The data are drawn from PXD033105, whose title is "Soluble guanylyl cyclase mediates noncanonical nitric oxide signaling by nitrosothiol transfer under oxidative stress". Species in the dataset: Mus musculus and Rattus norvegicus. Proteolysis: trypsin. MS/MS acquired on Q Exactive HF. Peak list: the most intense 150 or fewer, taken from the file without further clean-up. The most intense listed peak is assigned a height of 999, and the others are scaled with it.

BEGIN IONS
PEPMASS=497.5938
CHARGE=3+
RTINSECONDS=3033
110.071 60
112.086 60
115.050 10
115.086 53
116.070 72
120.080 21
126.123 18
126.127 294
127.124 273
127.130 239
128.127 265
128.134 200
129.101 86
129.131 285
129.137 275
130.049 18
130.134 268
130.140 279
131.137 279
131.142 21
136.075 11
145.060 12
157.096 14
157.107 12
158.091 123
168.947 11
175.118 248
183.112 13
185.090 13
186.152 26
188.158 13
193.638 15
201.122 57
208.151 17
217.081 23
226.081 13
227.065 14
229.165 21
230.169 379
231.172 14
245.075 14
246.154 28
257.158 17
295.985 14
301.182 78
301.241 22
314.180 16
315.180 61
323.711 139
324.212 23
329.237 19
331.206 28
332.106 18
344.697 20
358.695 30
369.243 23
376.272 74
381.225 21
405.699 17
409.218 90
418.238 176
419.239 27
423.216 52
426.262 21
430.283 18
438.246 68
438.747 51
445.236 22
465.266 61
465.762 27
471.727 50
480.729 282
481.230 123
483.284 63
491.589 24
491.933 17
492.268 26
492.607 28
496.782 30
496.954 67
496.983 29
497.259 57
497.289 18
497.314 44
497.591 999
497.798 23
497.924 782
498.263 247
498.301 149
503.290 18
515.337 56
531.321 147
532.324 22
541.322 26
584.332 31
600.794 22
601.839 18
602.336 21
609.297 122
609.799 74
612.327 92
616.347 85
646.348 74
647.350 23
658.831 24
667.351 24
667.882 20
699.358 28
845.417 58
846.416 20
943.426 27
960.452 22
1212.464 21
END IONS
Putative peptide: [TMT6plex]-RGGESEDISGVR
Certainty: 99%
Monoisotopic mass: 1489.7688 Da
Error: -6.2 ppm
Source protein: Acyl-CoA-binding domain-containing protein 5 (Acbd5, A0FKI7)
Protein's organism: Rattus norvegicus
Precursor neutral mass: 1489.760 Da
Annotated peaks:
497.591 prec+++
497.924 prec+++ isotope
230.169 cleaved tag
126.127 reporter
129.131 reporter
480.729 b7++
130.140 reporter
131.137 reporter
129.137 reporter
127.124 reporter
130.134 reporter
128.127 reporter
175.118 y1
498.263 prec+++ 2nd isotope
127.130 reporter
128.134 reporter
418.238 y4
531.321 y5
481.230 b7++ isotope
158.091 y1-NH3
609.297 b10++
612.327 b4-NH3
129.101 int GV-CO
609.799 b10++ isotope
646.348 y6
483.284 b3-NH3
315.180 b4++
112.086 R-NH3 immonium
201.122 int IS
423.216 b6++
471.727 b7-H2O++
358.695 b5++
699.358 b5-NH3
331.206 y3
419.239 y4 isotope
943.426 b7-NH3
491.589 prec-H2O+++
658.831 b11++
647.350 y6 isotope
217.081 int ES
960.452 b7
532.324 y5 isotope
131.142 reporter
426.262 b2-NH3
332.106 int SED
126.123 reporter
257.158 y2-NH3
314.180 y3-NH3
193.638 b1++
231.172 cleaved tag isotope
157.096 int GV
227.065 int ED-H2O
245.075 int ED
183.112 int IS-H2O
157.107 y1-H2O
145.060 int SG
115.050 int GG